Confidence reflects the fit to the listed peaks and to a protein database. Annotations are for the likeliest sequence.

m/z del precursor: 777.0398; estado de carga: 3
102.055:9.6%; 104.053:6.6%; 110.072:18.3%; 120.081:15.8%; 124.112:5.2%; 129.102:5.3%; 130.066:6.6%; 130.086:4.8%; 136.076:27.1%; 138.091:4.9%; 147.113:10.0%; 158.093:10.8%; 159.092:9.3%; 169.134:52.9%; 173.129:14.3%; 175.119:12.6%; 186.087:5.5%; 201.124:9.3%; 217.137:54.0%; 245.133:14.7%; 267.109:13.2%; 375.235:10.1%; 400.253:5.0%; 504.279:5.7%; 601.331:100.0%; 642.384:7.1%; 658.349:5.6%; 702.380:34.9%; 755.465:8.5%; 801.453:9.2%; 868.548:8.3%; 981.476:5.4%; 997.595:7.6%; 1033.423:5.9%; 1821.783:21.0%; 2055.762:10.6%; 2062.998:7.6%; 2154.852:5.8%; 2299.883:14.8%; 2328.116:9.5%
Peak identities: 102.06 [E immonium], 104.05 [M immonium], 110.07 [H immonium], 120.08 [F immonium], 129.10 [y1-H2O], 130.09 [y1-NH3], 147.11 [y1], 267.11 [b2], 981.48 [y16^2+], 2063.00 [y17]
Ranking:
* HETPEINGISHFLEHM(ox)FFK 60%

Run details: This one is from Bacillus subtilis subsp. subtilis str. 168. The digesting enzyme was trypsin. Instrument | Q Exactive.